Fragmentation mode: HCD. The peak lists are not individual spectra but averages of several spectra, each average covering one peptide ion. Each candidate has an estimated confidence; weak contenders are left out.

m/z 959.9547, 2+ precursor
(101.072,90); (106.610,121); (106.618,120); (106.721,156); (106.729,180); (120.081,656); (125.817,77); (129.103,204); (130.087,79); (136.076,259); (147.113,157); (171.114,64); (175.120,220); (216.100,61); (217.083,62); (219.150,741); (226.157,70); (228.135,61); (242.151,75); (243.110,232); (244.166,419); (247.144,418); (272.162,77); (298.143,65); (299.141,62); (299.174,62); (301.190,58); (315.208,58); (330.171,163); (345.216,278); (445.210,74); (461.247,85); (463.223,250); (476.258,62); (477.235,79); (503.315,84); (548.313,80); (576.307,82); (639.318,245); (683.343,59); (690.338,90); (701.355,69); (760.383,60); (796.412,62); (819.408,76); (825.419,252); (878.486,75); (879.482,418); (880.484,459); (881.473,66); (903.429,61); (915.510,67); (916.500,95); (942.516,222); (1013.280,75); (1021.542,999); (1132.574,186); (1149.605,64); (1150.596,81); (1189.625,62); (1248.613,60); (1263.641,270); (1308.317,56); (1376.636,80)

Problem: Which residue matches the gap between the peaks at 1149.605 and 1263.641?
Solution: The separation is 114.036, consistent with asparagine (N) at residue mass 114.043.

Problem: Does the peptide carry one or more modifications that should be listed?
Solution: Yes, record phosphorylation on D4.

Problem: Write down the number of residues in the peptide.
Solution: 16 residues in total.

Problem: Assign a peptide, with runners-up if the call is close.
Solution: FVTD(+79.97)LNQPVSVYMTPK (0.99)

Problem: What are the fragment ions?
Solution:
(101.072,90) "immonium Q"; (106.610,121) "unassigned"; (106.618,120) "unassigned"; (106.721,156) "unassigned"; (106.729,180) "unassigned"; (120.081,656) "immonium F"; (125.817,77) "unassigned"; (129.103,204) "y1-18"; (130.087,79) "y1-17"; (136.076,259) "immonium Y"; (147.113,157) "y1"; (171.114,64) "unassigned"; (175.120,220) "unassigned"; (216.100,61) "unassigned"; (217.083,62) "unassigned"; (219.150,741) "a2"; (226.157,70) "y2-18"; (228.135,61) "int. LN"; (242.151,75) "unassigned"; (243.110,232) "int. NQ"; (244.166,419) "y2"; (247.144,418) "b2"; (272.162,77) "unassigned"; (298.143,65) "unassigned"; (299.141,62) "unassigned"; (299.174,62) "unassigned"; (301.190,58) "unassigned"; (315.208,58) "unassigned"; (330.171,163) "unassigned"; (345.216,278) "y3"; (445.210,74) "unassigned"; (461.247,85) "unassigned"; (463.223,250) "unassigned"; (476.258,62) "y4"; (477.235,79) "unassigned"; (503.315,84) "unassigned"; (548.313,80) "unassigned"; (576.307,82) "unassigned"; (639.318,245) "y5"; (683.343,59) "unassigned"; (690.338,90) "unassigned"; (701.355,69) "unassigned"; (760.383,60) "unassigned"; (796.412,62) "unassigned"; (819.408,76) "unassigned"; (825.419,252) "y7"; (878.486,75) "unassigned"; (879.482,418) "unassigned"; (880.484,459) "unassigned"; (881.473,66) "unassigned"; (903.429,61) "unassigned"; (915.510,67) "unassigned"; (916.500,95) "unassigned"; (942.516,222) "unassigned"; (1013.280,75) "unassigned"; (1021.542,999) "y9"; (1132.574,186) "y10-17"; (1149.605,64) "y10"; (1150.596,81) "y10+i"; (1189.625,62) "unassigned"; (1248.613,60) "unassigned"; (1263.641,270) "y11"; (1308.317,56) "unassigned"; (1376.636,80) "unassigned"

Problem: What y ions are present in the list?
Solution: y1, y2, y3, y4, y5, y7, y9, y10 and y11.

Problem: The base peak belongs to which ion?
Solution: That peak, m/z 1021.542, is y9: the last 9 residues (PVSVYMTPK), charge 1+.

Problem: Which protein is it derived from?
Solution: Inosine-5'-monophosphate dehydrogenase (guaB, P0ADG7), residues 141 to 156.